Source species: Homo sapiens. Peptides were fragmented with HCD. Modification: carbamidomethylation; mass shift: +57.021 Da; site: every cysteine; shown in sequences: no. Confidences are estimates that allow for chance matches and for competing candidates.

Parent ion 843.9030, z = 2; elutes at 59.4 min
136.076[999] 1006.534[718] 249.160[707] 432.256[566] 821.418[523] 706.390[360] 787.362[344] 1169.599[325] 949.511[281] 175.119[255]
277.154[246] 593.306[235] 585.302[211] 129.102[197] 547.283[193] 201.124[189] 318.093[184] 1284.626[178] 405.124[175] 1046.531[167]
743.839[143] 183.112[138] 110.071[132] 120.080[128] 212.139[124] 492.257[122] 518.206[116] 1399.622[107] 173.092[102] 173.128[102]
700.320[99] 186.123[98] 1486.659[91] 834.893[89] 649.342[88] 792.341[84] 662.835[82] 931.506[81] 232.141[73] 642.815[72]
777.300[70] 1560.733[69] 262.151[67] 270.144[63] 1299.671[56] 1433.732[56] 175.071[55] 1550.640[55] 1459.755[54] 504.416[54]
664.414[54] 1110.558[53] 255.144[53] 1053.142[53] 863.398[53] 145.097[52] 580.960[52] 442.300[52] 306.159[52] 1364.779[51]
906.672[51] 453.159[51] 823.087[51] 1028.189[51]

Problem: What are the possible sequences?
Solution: LSSDDYGKDLTSVMR
Estimated probability: 0.99

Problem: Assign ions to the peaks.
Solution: 136.076 -> Imm-Y, 173.128 -> a2, 175.071 -> int(SS), 175.119 -> y1, 183.112 -> b2-H2O, 186.123 -> int(GK), 201.124 -> b2, 270.144 -> b3-H2O, 306.159 -> y2, 318.093 -> int(SDD), 405.124 -> int(SSDD), 492.257 -> y4, 518.206 -> b5, 585.302 -> y10++, 593.306 -> y5, 642.815 -> y11++, 706.390 -> y6, 743.839 -> y13++, 787.362 -> y14++, 821.418 -> y7, 834.893 -> prec-H2O++, 931.506 -> y8-H2O, 949.511 -> y8, 1006.534 -> y9, 1169.599 -> y10, 1284.626 -> y11

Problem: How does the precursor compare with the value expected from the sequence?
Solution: -1.0 ppm, based on a calculated m/z of 843.9038.

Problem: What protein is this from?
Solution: Spectrin beta chain, non-erythrocytic 1 (SPTBN1, Q01082), residues 661 to 675.

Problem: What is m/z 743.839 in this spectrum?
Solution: Ion y13++ is the peak at m/z 743.839: the last 13 residues (SDDYGKDLTSVMR), charge 2+.